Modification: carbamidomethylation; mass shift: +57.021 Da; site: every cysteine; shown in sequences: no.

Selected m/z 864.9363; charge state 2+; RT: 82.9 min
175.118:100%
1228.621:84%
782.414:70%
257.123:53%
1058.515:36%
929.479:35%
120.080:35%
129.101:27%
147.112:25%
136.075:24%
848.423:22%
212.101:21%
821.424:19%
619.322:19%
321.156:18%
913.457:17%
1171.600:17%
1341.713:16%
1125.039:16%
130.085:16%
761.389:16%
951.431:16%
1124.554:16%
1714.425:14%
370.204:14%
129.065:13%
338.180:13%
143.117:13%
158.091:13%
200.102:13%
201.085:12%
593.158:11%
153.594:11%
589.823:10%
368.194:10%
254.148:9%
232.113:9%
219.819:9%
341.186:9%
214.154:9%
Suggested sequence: GAQMLGLEFPGGPAIDR
Confidence: 99%
Alternative assignments: none
PTMs: none; Formula: C76H121N21O23S; Monoisotopic mass: 1727.8665 Da; Precursor mass error: -4.9 ppm; Matched intensity: 56%; Bonds covered: 9 of 16; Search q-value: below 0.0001; Species: Nitrospira moscoviensis; Neutral mass: 1727.858 Da; Residues the ladder does not order: G1-A2, P10-D16
Ions assigned: 120.080 = immonium F, 129.065 = b2, 158.091 = y1-NH3, 175.118 = y1, 200.102 = int(AQ), 212.101 = int(PGG), 257.123 = b3, 782.414 = y8, 929.479 = y9, 1058.515 = y10, 1171.600 = y11, 1228.621 = y12, 1341.713 = y13

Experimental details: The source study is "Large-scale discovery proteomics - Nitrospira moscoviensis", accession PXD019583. The sample comes from Nitrospira moscoviensis. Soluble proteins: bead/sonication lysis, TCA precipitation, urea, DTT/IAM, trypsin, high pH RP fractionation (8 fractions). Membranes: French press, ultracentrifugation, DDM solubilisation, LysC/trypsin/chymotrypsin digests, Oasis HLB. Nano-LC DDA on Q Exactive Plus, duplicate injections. The sample: run type: fraction series; strain: M-1; genome: NZ_CP011801.1; material: cells; medium: NOB mineral salts medium with nitrite; setting: membrane bioreactor, steady state; extract: soluble protein fraction, high pH reversed-phase fractionated; fraction: high pH fraction 6. Digestion of the proteins employed trypsin.